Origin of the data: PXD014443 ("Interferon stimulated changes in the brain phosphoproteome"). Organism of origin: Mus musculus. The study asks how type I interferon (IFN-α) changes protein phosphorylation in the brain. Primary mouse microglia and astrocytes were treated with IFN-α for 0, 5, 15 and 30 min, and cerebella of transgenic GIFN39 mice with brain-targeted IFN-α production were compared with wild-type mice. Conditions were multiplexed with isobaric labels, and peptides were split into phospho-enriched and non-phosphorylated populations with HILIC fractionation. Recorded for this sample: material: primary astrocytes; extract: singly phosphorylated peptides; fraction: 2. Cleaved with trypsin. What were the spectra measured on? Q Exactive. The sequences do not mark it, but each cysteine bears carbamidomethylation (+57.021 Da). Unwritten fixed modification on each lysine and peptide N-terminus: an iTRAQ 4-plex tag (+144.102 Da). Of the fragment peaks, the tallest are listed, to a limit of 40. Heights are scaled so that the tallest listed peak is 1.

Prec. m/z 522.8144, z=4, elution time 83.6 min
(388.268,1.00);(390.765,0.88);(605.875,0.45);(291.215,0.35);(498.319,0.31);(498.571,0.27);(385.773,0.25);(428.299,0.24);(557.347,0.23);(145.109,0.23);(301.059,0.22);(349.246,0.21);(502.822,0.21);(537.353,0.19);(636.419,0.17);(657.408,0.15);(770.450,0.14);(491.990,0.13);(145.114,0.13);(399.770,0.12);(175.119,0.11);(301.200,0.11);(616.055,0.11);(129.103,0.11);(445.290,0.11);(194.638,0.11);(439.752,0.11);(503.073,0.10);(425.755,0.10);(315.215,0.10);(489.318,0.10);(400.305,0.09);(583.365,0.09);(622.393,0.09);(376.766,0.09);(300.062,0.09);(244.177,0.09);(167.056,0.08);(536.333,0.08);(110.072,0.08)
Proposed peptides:
1) VAIIRT(ph)PPKSPATPK: high, 98%
Mods: phosphorylation on T6 | Protein's organism: Mus musculus
Fragment assignments:
ion	m/z
y2	388.268
b6-H3PO4++	390.765
y9++	605.875
y1	291.215
parent-H3PO4++++	498.319
parent-H3PO4++++ M+1	498.571
b3	428.299
y8++	557.347
cleaved tag	145.109
b5++	349.246
y5	657.408
y2++	194.638
b6++	439.752
b2	315.215
y3	489.318
a3	400.305
b1	244.177